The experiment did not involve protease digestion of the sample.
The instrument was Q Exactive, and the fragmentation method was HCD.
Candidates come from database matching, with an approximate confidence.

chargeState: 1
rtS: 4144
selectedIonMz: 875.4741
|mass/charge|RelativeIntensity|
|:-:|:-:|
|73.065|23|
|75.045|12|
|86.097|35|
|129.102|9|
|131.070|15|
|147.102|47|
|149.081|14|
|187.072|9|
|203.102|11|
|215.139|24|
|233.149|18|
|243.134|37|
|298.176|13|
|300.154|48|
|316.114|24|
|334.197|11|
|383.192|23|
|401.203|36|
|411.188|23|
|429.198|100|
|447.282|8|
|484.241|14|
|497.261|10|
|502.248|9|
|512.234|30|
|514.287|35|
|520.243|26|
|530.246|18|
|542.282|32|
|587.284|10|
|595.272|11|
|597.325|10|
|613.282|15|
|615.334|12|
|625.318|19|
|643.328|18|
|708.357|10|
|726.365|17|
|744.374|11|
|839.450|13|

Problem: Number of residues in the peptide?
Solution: Peptide length = 8 residues.

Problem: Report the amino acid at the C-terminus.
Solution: Leucine or isoleucine, L/I.

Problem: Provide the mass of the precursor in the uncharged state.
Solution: Computed: 874.467 Da. Method: (m/z − 1.00728) × 1.

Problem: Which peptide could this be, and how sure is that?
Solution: LEGEITTL
Match confidence: strong
Runners-up: none in contention

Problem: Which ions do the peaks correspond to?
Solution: Imm-L/I at 86.097; internal-EG at 187.072; internal-TT at 203.102; a2 at 215.139; y2 at 233.149; b2 at 243.134; b3 at 300.154; internal-EGE at 316.114; y3 at 334.197; a4 at 401.203; b4-H2O at 411.188; b4 at 429.198; y4 at 447.282; a5 at 514.287; b5 at 542.282; y6-H2O at 615.334; b6-H2O at 625.318; b6 at 643.328; b7-H2O at 726.365; b7 at 744.374

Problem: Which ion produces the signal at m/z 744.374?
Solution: The annotation at m/z 744.374 is b7, which stands for the first 7 residues (LEGEITT), charge 1+.

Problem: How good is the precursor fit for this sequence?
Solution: The expected m/z is 875.4720, making the error +2.4 ppm.

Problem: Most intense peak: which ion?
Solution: The signal at m/z 429.198 corresponds to b4, namely the first 4 residues (LEGE), charge 1+.

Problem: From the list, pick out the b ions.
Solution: b2, b3, b4, b5, b6 and b7.